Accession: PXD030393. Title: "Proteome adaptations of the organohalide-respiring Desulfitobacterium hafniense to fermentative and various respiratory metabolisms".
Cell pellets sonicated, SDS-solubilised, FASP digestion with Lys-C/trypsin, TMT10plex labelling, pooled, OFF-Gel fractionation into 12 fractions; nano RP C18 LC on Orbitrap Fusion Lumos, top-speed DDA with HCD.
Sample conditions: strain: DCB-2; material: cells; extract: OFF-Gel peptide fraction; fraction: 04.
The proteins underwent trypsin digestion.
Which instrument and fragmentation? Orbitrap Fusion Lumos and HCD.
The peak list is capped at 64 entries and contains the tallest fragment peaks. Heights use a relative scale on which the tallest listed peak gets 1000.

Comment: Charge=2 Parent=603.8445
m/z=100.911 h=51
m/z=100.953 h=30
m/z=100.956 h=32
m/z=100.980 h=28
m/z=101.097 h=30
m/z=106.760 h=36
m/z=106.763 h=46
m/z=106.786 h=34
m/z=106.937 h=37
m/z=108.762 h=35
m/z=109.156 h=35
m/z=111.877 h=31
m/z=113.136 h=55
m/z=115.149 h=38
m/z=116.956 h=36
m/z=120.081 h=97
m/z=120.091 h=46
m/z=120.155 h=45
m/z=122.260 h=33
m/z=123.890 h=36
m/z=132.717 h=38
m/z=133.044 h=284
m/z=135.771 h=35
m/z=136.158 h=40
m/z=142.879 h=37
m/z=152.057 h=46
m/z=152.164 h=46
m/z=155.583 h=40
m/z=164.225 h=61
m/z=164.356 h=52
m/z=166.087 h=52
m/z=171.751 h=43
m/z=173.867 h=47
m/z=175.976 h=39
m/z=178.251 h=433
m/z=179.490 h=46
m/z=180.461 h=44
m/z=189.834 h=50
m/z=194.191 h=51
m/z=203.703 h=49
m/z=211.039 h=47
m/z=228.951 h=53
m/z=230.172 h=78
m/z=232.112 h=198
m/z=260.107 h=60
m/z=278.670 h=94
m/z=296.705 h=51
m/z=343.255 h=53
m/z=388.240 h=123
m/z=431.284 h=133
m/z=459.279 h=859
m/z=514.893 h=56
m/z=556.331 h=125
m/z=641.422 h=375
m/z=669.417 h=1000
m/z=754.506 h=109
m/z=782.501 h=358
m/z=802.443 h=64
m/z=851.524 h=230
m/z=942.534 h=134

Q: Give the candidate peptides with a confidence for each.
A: (+229.16)-TGAPLIC(+57.02)VF
Estimated probability: 99%

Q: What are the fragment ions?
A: 120.081: immonium F | 133.044: immonium C(cam) | 166.087: y1 | 230.172: tag ion | 232.112: int(C(+57.02)V-CO) | 260.107: int(C(+57.02)V) | 388.240: b2 | 431.284: a3 | 459.279: b3 | 556.331: b4 | 641.422: a5 | 669.417: b5 | 754.506: a6 | 782.501: b6 | 942.534: b7

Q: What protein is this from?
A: UPF0173 metal-dependent hydrolase DSY1309 (DSY1309, Q24XZ4), residues 68 to 76.